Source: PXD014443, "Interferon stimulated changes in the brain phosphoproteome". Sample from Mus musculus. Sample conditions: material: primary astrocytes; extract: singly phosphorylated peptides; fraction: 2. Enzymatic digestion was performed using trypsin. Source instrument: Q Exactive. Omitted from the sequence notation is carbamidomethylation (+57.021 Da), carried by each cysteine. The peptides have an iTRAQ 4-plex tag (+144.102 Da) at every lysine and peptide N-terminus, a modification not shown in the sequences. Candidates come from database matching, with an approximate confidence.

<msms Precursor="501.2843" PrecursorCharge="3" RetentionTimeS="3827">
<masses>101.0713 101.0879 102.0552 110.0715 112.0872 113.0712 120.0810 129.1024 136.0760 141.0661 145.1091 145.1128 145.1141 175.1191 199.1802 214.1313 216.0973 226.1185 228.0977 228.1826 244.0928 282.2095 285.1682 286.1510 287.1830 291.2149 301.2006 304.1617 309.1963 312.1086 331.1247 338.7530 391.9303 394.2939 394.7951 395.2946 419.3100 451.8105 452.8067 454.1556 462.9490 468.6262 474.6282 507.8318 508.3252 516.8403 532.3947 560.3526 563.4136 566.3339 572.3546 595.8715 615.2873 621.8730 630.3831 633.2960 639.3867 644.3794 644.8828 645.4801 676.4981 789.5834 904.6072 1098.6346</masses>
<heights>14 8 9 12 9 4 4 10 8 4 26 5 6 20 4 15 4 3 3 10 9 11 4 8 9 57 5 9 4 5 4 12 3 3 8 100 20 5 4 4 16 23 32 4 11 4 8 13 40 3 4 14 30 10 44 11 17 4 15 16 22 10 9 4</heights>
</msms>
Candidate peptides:
- S(+79.97)ASQDLIKK (confidence 99%)
Modified residues: phosphorylation on S1; Chemical formula: C54[13C]9H113N15[15N]3O21P; Matched intensity: 52%; Source protein: LIM and calponin homology domains-containing protein 1 (Limch1, Q3UH68); Protein's organism: Mus musculus; Neutral mass: 1500.831 Da; Stretches of unproven order: none
Fragment matches:
291.2149  y1
563.4136  y2
282.2095  y2^2
676.4981  y3
338.7530  y3^2
789.5834  y4
395.2946  y4^2
904.6072  y5
452.8067  y5^2
516.8403  y6^2
560.3526  y7^2
595.8715  y8^2
312.1086  b1
507.8318  y6-H2O^2
508.3252  y6-NH3^2
285.1682  b2-H3PO4
615.2873  b5-H3PO4
468.6262  prec-H3PO4^3
216.0973  SQ internal
244.0928  QD internal
331.1247  SQD internal
101.0713  imm. Q
145.1091  whole tag